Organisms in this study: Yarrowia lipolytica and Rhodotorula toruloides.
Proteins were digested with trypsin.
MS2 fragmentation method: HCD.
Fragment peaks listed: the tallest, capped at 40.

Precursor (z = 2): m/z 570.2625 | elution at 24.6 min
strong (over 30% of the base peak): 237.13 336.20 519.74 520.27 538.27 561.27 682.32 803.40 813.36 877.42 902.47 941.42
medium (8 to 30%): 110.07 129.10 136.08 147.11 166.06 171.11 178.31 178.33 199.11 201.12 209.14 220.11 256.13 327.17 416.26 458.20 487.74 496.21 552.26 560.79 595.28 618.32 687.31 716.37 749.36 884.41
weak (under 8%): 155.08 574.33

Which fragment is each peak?
| m/z | ion |
|---|---|
| 171.11 | a2+ |
| 199.11 | b2+ |
| 256.13 | b3+ |
| 327.17 | b4+ |
| 458.20 | b5+ |
| 487.74 | y10-CH4SO++ |
| 496.21 | y4+ |
| 519.74 | y10++ |
| 538.27 | prec-CH4SO++ |
| 595.28 | y5+ |
| 618.32 | y6-CH4SO+ |
| 682.32 | y6+ |
| 749.36 | y7-CH4SO+ |
| 813.36 | y7+ |
| 877.42 | y9-CH4SO+ |
| 884.41 | y8+ |
| 941.42 | y9+ |

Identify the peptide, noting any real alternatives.
1. TPGAMSVSSM[Oxidation]R - 0.99

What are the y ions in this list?
y4, y5, y6, y7, y8, y9 and y10.

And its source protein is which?
FGENESH: predicted gene_7.283 protein (FGENESH: predicted gene_7.283, A0A0K3CHE9, Rhodotorula toruloides), residues 402 to 412; it is shared, with other genes numbering 2.

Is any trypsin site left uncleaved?
No missed cleavages.

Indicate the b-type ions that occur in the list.
b2, b3, b4 and b5.